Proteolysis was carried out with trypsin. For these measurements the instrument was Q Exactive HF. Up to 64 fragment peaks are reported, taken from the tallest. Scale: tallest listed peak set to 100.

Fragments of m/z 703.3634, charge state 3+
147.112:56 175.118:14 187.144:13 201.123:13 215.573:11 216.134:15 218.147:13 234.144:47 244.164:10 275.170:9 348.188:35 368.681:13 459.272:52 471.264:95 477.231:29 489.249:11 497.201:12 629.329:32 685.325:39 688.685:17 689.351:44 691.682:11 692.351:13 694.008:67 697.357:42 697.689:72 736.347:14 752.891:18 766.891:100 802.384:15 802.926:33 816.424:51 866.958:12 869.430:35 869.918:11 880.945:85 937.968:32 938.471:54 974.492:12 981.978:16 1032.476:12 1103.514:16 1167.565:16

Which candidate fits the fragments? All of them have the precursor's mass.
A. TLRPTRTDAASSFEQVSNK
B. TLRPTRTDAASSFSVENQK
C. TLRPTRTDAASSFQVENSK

C
Matched fragment ions of the b and y series: 8 for A, 7 for B and 13 for C.

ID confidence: near certain
Peaks accounted for: {"147.112": "y1", "187.144": "a2", "216.134": "y2-H2O", "234.144": "y2", "348.188": "y3", "471.264": "b8++", "477.231": "y4", "629.329": "b12++", "697.357": "parent-H2O+++", "697.689": "parent-NH3+++", "766.891": "b14++", "816.424": "b15++", "869.430": "y16++", "880.945": "b16++", "937.968": "b17++", "938.471": "y8", "1167.565": "y11"}